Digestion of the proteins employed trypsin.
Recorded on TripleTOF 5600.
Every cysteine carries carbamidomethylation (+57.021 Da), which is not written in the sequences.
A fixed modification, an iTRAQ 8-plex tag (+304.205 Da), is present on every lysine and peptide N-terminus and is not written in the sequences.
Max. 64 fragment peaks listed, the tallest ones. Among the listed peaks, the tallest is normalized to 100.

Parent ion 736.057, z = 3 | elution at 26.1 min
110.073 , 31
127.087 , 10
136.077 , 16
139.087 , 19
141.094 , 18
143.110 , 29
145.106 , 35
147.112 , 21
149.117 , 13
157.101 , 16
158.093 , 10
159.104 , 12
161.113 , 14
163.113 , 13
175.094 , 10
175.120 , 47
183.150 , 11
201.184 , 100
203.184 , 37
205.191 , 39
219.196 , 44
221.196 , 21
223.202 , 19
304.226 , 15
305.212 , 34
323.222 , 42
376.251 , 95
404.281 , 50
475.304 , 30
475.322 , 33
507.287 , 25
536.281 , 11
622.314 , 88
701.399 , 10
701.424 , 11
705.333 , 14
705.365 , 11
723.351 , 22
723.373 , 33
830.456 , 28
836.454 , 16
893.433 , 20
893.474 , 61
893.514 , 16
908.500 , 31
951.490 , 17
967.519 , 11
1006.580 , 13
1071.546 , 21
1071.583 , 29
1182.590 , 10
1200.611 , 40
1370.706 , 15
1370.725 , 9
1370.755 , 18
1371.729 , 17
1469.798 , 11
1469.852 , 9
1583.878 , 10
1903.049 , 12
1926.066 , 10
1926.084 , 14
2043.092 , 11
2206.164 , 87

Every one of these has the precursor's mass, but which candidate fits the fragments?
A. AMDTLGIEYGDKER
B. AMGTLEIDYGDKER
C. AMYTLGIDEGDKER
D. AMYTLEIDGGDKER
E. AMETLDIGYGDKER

A = AMDTLGIEYGDKER. Tally of matched b and y ions: 12 for A, 6 for B, 4 for C, 4 for D and 7 for E.

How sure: 0.99
Explained peaks:
y1 175.120
y5 908.500
y6 1071.583
y6 2+ 536.281
y7 1200.611
y9 1370.725
b1 376.251
b2 507.287
b3 622.314
b4 723.373
b5 836.454
b6 893.474
y1-NH3 158.093
y7-H2O 1182.590
b4-H2O 705.365
precursor 2206.164
imm Y 136.077
whole tag 305.212